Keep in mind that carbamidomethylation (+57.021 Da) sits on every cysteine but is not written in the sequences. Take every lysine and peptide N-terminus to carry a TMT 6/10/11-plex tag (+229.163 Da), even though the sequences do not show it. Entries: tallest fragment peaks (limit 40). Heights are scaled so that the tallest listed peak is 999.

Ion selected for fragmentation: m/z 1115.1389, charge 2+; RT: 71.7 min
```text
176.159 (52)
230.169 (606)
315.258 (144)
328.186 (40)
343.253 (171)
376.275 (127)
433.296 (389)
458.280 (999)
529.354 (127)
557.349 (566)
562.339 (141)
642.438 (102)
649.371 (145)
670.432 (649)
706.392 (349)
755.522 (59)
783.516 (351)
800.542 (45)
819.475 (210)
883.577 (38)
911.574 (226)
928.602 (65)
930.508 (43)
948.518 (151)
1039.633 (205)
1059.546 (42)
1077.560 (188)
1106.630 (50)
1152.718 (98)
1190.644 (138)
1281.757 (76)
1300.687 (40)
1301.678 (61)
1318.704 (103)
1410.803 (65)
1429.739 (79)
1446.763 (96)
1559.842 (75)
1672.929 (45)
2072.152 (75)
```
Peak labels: 376.275 is y1 +K | 433.296 is y2 +G | 562.339 is y3 +E | 649.371 is y4 +S | 706.392 is y5 +G | 819.475 is y6 +L | 948.518 is y7 +E | 1077.560 is y8 +E | 1190.644 is y9 +I | 1318.704 is y10 +Q | 1446.763 is y11 +Q | 1559.842 is y12 +L | 1672.929 is y13 +L | 343.253 is b1 +I | 458.280 is b2 +D | 557.349 is b3 +V | 670.432 is b4 +L | 783.516 is b5 +L | 911.574 is b6 +Q | 1039.633 is b7 +Q | 1152.718 is b8 +I | 1281.757 is b9 +E | 1410.803 is b10 +E | 930.508 is y7-H2O | 1059.546 is y8-H2O | 1300.687 is y10-H2O | 1301.678 is y10-NH3 | 1429.739 is y11-NH3 | 315.258 is a1 | 529.354 is a3 | 642.438 is a4 | 755.522 is a5 | 883.577 is a6 | 1106.630 is precursor-NH3^2 | 328.186 is internal DVL | 230.169 is whole tag
Leading candidate: IDVLLQQIEELGSEGK
Probability correct: 0.99
Formula: C93[13C]8H171N21[15N]2O32; Theoretical neutral mass: 2228.2670 Da; Precursor mass error: -1.7 ppm; Share of listed intensity explained: 97%; Backbone bonds with an ion: 15 of 15; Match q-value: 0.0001; Measured neutral mass: 2228.263 Da; Order taken from the database: none

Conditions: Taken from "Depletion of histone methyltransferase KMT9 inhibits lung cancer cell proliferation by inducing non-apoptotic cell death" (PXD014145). Source species: Homo sapiens. The sample: strain: A549; material: cells; time: 3 days after transfection; medium: DMEM with 10% fetal calf serum; mixed conditions: siControl and siKMT9alpha knock-down, 4 replicates each. The protease used was trypsin. How were the spectra acquired? On Q Exactive, using HCD.